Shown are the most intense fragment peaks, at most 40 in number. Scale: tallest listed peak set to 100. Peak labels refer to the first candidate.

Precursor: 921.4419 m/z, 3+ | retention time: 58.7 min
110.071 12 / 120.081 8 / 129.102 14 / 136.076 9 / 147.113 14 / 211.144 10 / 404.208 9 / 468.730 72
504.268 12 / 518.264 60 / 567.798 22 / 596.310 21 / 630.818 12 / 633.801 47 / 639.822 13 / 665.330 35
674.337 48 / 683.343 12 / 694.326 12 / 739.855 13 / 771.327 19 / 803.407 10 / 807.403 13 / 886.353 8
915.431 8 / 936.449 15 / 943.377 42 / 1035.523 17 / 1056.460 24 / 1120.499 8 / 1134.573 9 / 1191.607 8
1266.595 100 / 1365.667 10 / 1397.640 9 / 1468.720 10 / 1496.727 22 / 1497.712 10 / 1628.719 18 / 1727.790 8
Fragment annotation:
y1 +K 147.11
y6 771.33
y7 +D 886.35
y8 +G 943.38
y9 +I 1056.46
y11 +PL 1266.60
y11 2+ 633.80
y12 +M 1397.64
y15 +GSS 1628.72
y16 +V 1727.79
b6 694.33
b7 +I 807.40
b7 2+ 404.21
b8 +E 936.45
b8 2+ 468.73
b9 +V 1035.52
b9 2+ 518.26
b10 +V 1134.57
b10 2+ 567.80
b11 +G 1191.61
b11 2+ 596.31
b12 2+ +S 639.82
b13 +S 1365.67
b13 2+ 683.34
b14 +M 1496.73
y1-H2O 129.10
b12-H2O 2+ 630.82
b13-H2O 2+ 674.34
b14-H2O 2+ 739.86
a14 1468.72
precursor-H2O 3+ 915.43
PL internal 211.14
imm H 110.07
Proposed sequence: DGRDHIIEVVGSSMPLIGDHQDEDK (99%)
Monoisotopic mass: 2761.2977 Da
Intensity explained: 89%
Observed mass: 2761.304 Da
Order taken from the database: D1-I6, P15-L16, H20-D24

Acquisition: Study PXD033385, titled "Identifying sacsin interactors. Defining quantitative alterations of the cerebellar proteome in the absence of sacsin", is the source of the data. The study's record names Homo sapiens and Mus musculus. Conditions of this sample: strain: C57BL/6; material: cerebellum; genotype: Sacs knockout; extract: whole tissue lysate (8 M urea); method: Orbitrap Exploris 480. Digestion enzyme: trypsin. The data were collected using HCD fragmentation.